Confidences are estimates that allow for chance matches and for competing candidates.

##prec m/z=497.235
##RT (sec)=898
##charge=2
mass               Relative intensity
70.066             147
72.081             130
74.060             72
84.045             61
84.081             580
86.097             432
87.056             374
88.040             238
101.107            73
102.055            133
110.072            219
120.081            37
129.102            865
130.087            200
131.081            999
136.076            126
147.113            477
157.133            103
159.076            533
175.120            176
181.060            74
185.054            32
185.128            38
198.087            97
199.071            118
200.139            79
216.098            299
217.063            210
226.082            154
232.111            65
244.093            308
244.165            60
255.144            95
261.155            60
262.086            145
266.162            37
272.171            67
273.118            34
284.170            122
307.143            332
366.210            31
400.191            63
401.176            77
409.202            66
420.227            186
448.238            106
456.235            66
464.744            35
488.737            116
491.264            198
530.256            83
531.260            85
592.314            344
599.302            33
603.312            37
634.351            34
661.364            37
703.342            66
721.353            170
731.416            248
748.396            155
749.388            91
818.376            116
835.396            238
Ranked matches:
1. SANETALC[Carbamidomethyl]K 0.99
Elemental formula: C39H68N12O16S
Bond coverage: 7 of 8
Residues whose order the peaks leave open: S1-A2
Interpreted peaks:
  74.060 T immonium
  84.045 E-H2O immonium
  84.081 K-NH3 immonium
  86.097 L/I immonium
  87.056 N immonium
  101.107 K immonium
  102.055 E immonium
  129.102 y1-H2O+
  130.087 y1-NH3+
  131.081 a2+
  147.113 y1+
  159.076 b2+
  273.118 b3+
  307.143 y2+
  420.227 y3+
  491.264 y4+
  592.314 y5+
  703.342 y6-H2O+
  721.353 y6+
  818.376 y7-NH3+
  835.396 y7+

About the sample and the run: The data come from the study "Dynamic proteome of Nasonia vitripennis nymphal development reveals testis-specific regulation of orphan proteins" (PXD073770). Sample: Nasonia vitripennis. Digested with trypsin. Instrument of acquisition: Q Exactive HF.